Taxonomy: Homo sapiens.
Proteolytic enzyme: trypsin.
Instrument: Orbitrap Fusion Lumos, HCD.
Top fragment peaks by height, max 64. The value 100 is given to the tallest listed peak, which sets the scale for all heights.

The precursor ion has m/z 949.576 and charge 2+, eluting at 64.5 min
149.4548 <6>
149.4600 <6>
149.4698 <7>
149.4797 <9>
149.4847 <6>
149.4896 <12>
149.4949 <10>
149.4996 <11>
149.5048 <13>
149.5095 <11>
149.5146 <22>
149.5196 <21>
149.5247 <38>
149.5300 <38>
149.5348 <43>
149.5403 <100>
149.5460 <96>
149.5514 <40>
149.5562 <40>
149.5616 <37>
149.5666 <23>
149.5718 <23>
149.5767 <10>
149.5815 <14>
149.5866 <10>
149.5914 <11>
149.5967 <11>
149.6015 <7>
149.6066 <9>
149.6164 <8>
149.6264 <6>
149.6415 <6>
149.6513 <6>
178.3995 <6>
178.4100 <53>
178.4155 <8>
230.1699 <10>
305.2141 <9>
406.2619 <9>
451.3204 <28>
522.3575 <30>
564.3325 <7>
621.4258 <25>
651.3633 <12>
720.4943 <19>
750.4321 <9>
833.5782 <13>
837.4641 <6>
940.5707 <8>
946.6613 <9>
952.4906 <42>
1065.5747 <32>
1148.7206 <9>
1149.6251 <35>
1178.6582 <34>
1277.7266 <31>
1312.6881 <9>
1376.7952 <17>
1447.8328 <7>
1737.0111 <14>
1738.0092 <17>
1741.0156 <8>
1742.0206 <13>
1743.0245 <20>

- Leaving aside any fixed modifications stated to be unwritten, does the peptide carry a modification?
  Yes; a TMTpro tag on the N-terminus and a TMTpro tag on K13.

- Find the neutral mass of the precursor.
  It is 1897.137 Da, since (m/z − 1.00728) × 2 gives that value.

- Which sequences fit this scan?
  - (+304.21)-TSASVSDIIVVAK(+304.21) - high, 99%

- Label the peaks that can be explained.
  cleaved tag 305.2141, b1 406.2619, y1 451.3204, y2 522.3575, b3 564.3325, y3 621.4258, b4 651.3633, y4 720.4943, b5 750.4321, y5 833.5782, b6 837.4641, precursor-H2O^2 940.5707, y6 946.6613, b7 952.4906, b8 1065.5747, y8 1148.7206, b9 1178.6582, b10 1277.7266, b11 1376.7952, b12 1447.8328

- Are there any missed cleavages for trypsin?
  No.